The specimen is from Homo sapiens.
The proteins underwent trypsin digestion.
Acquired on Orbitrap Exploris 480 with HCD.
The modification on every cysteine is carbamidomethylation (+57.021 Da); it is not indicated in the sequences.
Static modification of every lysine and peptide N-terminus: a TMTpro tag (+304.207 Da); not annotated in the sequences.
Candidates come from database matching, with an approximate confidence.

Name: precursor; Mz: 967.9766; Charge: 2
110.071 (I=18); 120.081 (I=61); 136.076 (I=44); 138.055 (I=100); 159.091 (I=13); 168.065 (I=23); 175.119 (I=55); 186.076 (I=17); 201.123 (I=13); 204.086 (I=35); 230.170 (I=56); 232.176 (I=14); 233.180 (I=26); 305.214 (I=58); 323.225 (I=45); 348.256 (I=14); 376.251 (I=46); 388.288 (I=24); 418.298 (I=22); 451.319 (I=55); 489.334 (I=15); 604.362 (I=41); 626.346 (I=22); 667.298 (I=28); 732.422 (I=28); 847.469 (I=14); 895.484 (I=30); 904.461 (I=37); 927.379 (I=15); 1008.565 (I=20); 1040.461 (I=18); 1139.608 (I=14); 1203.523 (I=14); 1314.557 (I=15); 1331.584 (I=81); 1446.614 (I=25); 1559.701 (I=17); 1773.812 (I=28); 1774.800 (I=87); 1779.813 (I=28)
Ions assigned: 175.119 [y1+], 667.298 [y5+], 927.379 [y7+], 1040.461 [y8+], 1203.523 [y9+], 1331.584 [y10+], 1446.614 [y11+], 1559.701 [y12+], 376.251 [b1+], 489.334 [b2+], 604.362 [b3+], 732.422 [b4+], 895.484 [b5+], 1008.565 [b6+], 1139.608 [b7+], 1314.557 [y10-NH3+], 348.256 [a1+], 120.081 [imm F], 136.076 [imm Y], 305.214 [whole tag]
Rank 1: ALDQYLMEFNACR
P(correct): 99%
Modifications: only the fixed ones | Monoisotopic mass: 1933.9351 Da | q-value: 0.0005 | Neutral mass: 1933.939 Da | Order not fixed by the main ion series: F9-C12